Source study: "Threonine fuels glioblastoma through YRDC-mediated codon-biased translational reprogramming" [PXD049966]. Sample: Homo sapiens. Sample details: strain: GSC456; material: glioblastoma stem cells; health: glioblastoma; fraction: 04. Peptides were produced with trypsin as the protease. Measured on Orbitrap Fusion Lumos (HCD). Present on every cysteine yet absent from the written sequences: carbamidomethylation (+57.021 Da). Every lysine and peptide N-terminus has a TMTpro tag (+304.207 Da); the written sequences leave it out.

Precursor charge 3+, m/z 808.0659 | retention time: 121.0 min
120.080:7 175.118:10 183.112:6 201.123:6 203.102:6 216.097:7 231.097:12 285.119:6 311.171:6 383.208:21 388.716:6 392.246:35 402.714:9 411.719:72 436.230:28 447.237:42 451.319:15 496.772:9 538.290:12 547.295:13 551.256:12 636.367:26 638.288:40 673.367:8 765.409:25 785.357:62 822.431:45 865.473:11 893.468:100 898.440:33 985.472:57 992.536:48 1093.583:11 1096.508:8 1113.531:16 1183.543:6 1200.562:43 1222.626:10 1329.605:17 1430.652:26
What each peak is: y1 +R at 175.12, y3 +NF at 436.23, y4 +D at 551.26, y5 +S at 638.29, y6 +F at 785.36, y7 +L at 898.44, y8 +S at 985.47, y9 +Q at 1113.53, y10 +S at 1200.56, y11 +E at 1329.61, y12 +T at 1430.65, b1 +S at 392.25, b3 +PF at 636.37, b4 +E at 765.41, b5 +G at 822.43, b6 +A at 893.47, b7 +V at 992.54, b8 +T at 1093.58, b9 +E at 1222.63, y9-NH3 at 1096.51, y10-NH3 at 1183.54, a6 at 865.47, int(VT-H2O) at 183.11, int(VT) at 201.12, int(TE-CO) at 203.10, int(SQ) at 216.10, int(TE) at 231.10, immonium F at 120.08
Match: SPFEGAVTESQSLFSDNFR (prob. 99%)
PTMs: only the fixed ones
Precursor mass error: -0.6 ppm
Explained intensity: 77%
Cleavages seen: 16 of 18
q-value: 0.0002
From protein: CCR4-NOT transcription complex subunit 4 (CNOT4, O95628)
Position in protein: 324-342
Taxon: Homo sapiens